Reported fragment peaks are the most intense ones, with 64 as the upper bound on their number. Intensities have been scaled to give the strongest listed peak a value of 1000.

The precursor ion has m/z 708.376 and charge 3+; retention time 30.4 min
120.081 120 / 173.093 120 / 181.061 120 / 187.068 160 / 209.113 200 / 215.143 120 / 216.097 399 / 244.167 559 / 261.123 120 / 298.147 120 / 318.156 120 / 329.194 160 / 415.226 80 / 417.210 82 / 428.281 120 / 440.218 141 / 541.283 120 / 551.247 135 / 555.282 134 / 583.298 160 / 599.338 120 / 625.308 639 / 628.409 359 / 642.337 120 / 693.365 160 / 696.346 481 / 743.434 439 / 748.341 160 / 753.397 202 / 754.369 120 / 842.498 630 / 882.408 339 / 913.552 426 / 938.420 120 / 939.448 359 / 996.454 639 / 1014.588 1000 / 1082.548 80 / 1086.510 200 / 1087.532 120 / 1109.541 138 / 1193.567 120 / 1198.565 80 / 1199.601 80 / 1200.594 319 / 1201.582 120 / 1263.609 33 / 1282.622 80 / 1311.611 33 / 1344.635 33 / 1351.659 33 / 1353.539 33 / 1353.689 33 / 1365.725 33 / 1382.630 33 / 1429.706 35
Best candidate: AHGPYVAGENITAVDLSLAPK (99%)
PTMs: none; Formula: C95H151N25O30; Bond coverage: 11 of 20; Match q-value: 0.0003; Source protein: Glutathione S-transferase DHAR2-like (LOC101496317, A0A1S2Y0F5); Position in protein: 136-156; Organism: Cicer arietinum; Precursor neutral mass: 2122.106 Da; Order not shown by the fragments: A1-V6, G8-E9, L16-S17, L18-A19, P20-K21
Ion assignments: int. TA 173.09; y2 244.17; int. PY 261.12; y4 428.28; b11(2+) 555.28; b6 625.31; y6 628.41; b7 696.35; y7 743.43; y8 842.50; b9 882.41; y9 913.55; b10 996.45; y10 1014.59; b11 1109.54; b12-17 1193.57; b13-18 1263.61

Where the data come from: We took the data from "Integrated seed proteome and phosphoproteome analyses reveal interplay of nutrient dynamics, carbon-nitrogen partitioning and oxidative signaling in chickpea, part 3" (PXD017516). Sample source (organism): Cicer arietinum. Conditions of this sample: material: seed; extract: TiO2 phosphopeptide enrichment. Digestion enzyme: trypsin. Measurements were performed with TripleTOF 6600 as the instrument.